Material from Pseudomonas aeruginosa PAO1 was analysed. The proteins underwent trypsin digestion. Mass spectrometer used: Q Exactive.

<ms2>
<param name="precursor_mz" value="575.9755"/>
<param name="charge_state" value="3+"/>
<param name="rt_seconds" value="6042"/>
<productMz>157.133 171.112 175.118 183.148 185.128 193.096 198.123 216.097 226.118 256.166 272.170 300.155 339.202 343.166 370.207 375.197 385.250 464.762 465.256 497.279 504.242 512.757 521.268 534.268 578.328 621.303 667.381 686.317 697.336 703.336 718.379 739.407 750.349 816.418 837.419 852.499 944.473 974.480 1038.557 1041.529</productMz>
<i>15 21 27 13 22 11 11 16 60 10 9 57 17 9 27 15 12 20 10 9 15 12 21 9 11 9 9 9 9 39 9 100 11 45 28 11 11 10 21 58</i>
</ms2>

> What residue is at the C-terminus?
Arginine, written R.

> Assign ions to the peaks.
a2 157.133 | y1 175.118 | b2 185.128 | b3 256.166 | b4-18 339.202 | y6-18^2+ 343.166 | internal QLQ 370.207 | y3 375.197 | y4 504.242 | y9-17^2+ 512.757 | y9^2+ 521.268 | b8-18 667.381 | y6 703.336 | y7 816.418 | y8 944.473 | y9 1041.529

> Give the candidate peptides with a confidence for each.
  LAATAASVPQLQAEAER [0.99]

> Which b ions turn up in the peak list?
b2 and b3.

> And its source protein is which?
Multidrug efflux outer membrane protein OprN (oprN, Q9I0Y7), residues 230 to 246.

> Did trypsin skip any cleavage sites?
No.

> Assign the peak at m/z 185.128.
Ion: b2. m/z: 185.128. Corresponds to the first 2 residues (LA), charge 1+.